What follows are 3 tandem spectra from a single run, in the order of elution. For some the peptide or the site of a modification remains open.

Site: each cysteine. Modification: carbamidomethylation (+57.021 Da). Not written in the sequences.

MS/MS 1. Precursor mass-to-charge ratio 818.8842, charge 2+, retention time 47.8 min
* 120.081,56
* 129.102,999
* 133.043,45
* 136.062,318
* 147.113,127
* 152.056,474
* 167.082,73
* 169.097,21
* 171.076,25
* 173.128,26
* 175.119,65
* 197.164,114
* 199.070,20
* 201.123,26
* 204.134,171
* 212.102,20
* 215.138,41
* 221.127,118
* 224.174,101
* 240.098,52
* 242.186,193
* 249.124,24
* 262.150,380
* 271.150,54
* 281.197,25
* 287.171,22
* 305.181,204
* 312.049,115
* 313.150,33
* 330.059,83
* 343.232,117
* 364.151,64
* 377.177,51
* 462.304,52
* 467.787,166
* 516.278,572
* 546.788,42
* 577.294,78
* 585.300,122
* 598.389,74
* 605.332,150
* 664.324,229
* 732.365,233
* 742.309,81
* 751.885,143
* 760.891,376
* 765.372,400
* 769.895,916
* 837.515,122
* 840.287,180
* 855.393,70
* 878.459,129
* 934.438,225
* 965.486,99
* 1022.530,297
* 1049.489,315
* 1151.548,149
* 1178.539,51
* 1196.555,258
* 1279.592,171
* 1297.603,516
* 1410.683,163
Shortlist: {"KLTFDTTFS(ph)PNTGK": 0.99}
PTMs: phosphorylation on S9; Error: -0.4 ppm; Explained intensity: 50%; Measured neutral mass: 1635.754 Da
What each peak is:
mz,ion
120.081,imm. F
129.102,y1-H2O
147.113,y1
204.134,y2
224.174,b2-H2O
242.186,b2
287.171,y3-H2O
305.181,y3
313.150,internal-PNT
343.232,b3
364.151,internal-TFD
516.278,y5
585.300,y6-H3PO4
605.332,b5
732.365,y7-H3PO4
769.895,precursor-H3PO4^2
1049.489,y10-H3PO4
1196.555,y11-H3PO4
1297.603,y12-H3PO4
1410.683,y13-H3PO4

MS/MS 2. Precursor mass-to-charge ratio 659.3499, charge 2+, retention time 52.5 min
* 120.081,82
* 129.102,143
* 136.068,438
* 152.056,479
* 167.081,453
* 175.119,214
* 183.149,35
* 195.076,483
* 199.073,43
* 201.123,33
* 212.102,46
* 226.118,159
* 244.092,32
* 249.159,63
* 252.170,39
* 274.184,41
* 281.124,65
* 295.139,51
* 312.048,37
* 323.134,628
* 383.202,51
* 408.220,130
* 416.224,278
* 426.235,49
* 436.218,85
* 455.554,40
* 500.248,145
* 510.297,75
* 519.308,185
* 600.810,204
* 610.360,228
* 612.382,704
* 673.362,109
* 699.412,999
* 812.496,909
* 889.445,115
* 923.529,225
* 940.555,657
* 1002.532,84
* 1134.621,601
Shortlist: {"LS(ph)PQLSPQLVR": 0.99}
PTMs: phosphorylation on S2; Error: -0.1 ppm; Explained intensity: 49%; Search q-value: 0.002; Measured neutral mass: 1316.685 Da
What each peak is:
mz,ion
175.119,y1
201.123,internal-LS
226.118,internal-PQ
274.184,y2
408.220,b4-H3PO4
426.235,internal-PQLS
510.297,y9-H2O^2
519.308,y9^2
610.360,precursor-H3PO4^2
612.382,y5
699.412,y6
812.496,y7
923.529,y8-NH3
940.555,y8

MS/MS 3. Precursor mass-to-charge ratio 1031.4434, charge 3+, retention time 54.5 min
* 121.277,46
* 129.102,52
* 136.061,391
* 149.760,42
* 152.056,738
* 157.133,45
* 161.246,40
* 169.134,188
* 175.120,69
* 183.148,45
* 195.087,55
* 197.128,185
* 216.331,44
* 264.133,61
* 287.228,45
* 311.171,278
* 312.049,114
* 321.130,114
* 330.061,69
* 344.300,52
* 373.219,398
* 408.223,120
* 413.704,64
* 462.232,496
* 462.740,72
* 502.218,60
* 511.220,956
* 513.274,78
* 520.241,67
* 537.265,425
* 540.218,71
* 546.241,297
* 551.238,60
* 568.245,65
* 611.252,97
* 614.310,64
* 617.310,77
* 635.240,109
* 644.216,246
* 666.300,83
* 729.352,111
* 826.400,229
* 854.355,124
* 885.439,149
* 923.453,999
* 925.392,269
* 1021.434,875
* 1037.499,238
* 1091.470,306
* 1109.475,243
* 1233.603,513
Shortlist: {"HGGS(ph)PQPLATT(ph)PLSQEPVNPPSEAS(ph)PTR": 0.65, "HGGS(ph)PQPLATTPLS(ph)QEPVNPPSEAS(ph)PTR": 0.15, "HGGS(ph)PQPLAT(ph)TPLSQEPVNPPSEAS(ph)PTR": 0.15}
Measured neutral mass: 3091.308 Da
What each peak is (top candidate):
mz,ion
169.134,internal-PV-CO
175.120,y1
195.087,b2
197.128,internal-PV
311.171,internal-PVN
321.130,b4-H3PO4
373.219,y3
408.223,internal-PVNP
413.704,y8-H3PO4^2
462.232,y9-H3PO4^2
502.218,y9-H2O^2
511.220,y9^2
513.274,y5-H3PO4
540.218,y4
546.241,b6-H3PO4
568.245,y10^2
611.252,y5
617.310,y12-H3PO4^2
644.216,b6
666.300,y12^2
729.352,y7-H3PO4
826.400,y8-H3PO4
854.355,b8
923.453,y9-H3PO4
925.392,b9
1021.434,y9
1037.499,y10-H3PO4
1109.475,b11-H3PO4

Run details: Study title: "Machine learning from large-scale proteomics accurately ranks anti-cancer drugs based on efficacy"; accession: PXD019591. The sample material stems from Homo sapiens. The proteins were cleaved with trypsin. The experiment used Q Exactive Plus as its mass spectrometer.